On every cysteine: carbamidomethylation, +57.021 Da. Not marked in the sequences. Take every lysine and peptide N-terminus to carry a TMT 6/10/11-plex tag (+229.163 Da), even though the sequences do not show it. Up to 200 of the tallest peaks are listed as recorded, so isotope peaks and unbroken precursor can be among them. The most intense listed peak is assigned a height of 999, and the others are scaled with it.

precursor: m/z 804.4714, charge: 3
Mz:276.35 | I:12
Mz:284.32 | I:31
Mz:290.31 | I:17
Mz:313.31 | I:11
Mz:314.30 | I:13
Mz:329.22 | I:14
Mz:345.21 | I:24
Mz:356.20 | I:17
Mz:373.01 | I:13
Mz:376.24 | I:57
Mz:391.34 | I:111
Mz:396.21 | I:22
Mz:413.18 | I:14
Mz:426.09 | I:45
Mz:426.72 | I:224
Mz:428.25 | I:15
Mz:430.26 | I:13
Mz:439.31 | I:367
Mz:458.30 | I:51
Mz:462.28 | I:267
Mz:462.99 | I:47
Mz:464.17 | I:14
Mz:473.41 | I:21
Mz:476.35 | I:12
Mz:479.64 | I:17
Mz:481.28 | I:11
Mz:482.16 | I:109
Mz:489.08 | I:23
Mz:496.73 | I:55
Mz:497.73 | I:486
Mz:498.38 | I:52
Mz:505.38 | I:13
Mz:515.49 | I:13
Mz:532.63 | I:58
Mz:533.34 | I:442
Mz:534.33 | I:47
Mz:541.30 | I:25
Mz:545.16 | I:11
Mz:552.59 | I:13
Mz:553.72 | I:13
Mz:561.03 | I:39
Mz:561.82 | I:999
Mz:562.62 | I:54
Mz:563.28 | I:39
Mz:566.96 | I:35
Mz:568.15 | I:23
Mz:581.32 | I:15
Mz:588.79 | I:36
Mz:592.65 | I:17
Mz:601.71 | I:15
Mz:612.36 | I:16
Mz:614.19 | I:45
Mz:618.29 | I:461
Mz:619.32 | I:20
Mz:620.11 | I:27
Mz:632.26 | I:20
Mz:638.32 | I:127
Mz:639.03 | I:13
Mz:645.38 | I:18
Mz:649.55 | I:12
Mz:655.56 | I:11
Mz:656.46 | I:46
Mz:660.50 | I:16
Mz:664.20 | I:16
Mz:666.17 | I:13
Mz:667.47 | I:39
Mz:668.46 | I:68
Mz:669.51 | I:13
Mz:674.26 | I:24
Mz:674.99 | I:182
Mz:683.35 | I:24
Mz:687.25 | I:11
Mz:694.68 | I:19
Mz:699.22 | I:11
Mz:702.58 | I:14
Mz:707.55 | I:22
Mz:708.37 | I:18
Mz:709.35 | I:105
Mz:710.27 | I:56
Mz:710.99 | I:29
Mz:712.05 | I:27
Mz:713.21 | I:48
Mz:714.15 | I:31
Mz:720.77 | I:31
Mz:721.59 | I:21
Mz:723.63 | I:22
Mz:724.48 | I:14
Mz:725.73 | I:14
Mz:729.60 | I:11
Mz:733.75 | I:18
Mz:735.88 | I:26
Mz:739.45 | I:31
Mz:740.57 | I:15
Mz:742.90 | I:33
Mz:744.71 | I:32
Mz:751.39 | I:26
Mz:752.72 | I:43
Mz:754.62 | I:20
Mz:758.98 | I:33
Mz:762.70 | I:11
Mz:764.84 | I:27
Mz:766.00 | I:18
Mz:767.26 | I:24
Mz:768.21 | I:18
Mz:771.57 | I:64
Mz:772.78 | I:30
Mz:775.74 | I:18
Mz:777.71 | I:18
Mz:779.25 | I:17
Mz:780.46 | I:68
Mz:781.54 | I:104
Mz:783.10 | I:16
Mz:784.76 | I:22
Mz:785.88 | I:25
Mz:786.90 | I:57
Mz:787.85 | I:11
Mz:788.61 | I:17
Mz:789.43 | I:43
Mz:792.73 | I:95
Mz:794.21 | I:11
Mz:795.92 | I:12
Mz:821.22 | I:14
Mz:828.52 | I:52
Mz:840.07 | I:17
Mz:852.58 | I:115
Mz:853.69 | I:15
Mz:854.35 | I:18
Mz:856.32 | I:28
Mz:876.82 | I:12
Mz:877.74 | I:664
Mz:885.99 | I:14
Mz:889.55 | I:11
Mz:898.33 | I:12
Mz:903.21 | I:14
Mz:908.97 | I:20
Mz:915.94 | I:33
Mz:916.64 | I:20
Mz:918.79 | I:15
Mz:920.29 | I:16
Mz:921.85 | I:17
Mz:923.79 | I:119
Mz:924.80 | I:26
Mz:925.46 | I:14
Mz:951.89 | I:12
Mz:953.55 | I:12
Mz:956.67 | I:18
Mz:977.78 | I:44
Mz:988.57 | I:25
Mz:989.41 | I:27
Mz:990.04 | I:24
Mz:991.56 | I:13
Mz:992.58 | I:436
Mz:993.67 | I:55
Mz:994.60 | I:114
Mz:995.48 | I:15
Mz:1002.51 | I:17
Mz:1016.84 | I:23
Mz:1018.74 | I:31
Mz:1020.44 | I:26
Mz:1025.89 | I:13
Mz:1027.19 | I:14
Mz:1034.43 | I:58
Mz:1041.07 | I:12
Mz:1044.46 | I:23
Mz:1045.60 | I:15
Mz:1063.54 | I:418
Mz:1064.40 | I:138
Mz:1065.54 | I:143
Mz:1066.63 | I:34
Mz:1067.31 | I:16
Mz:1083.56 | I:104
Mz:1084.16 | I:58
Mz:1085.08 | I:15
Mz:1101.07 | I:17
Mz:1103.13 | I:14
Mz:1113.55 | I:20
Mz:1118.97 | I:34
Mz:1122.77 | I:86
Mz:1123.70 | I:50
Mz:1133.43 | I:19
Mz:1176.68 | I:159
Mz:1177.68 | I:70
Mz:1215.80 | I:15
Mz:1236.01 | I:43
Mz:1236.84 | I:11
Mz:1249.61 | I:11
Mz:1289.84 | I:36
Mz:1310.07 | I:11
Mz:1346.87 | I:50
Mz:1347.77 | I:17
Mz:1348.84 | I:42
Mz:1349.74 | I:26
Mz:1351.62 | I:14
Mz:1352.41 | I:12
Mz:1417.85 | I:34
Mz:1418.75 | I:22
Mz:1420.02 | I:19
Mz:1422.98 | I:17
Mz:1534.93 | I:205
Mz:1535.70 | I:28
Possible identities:
  LDPLLAAAAGLLADPAAGVHVAR (99%)
Modifications: only the fixed ones
Chemical formula: C106[13C]4H184N29[15N]O30
Monoisotopic mass: 2410.3899 Da
Intensity explained: 61%
Bond coverage: 17 of 22
Protein match: AAA ATPase midasin (PAPYR_4090, A0ABQ8UKG5)
Species: Paratrimastix pyriformis
Precursor neutral mass: 2410.392 Da
Order not fixed by the main ion series: L1-D2, P3-L4, P15-A16, G18-V19, A22-R23
Assigned peaks: 345.21 -> y3 | 482.16 -> y4 | 638.32 -> y6 | 709.35 -> y7 | 877.74 -> y9 | 439.31 -> y9++ | 992.58 -> y10 | 1063.54 -> y11 | 1176.68 -> y12 | 1289.84 -> y13 | 1346.87 -> y14 | 1417.85 -> y15 | 458.30 -> b2 | 668.46 -> b4 | 781.54 -> b5 | 852.58 -> b6 | 426.72 -> b6++ | 923.79 -> b7 | 462.28 -> b7++ | 994.60 -> b8 | 1065.54 -> b9 | 533.34 -> b9++ | 1122.77 -> b10 | 561.82 -> b10++ | 618.29 -> b11++ | 1348.84 -> b12 | 674.99 -> b12++ | 1534.93 -> b14 | 1083.56 -> b21++ | 669.51 -> b4 M+1 | 710.27 -> y7 M+1 | 853.69 -> b6 M+1 | 924.80 -> b7 M+1 | 993.67 -> y10 M+1 | 995.48 -> b8 M+1 | 1064.40 -> y11 M+1 | 1066.63 -> b9 M+1 | 1123.70 -> b10 M+1 | 1177.68 -> y12 M+1 | 1347.77 -> y14 M+1 | 1349.74 -> b12 M+1 | 1418.75 -> y15 M+1

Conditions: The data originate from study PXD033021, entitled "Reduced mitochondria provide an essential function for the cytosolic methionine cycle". The sample derives from Paratrimastix pyriformis. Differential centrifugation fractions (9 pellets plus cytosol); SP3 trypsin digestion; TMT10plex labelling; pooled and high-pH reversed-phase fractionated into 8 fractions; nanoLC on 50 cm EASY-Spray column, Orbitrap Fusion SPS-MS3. Experimental condition: material: cells; tmt channels: differential centrifugation subcellular fractions (LOPIT). Protein cleavage by trypsin. MS/MS on Orbitrap Fusion, fragmentation by CID. Fragment tolerance: 0.5 m/z.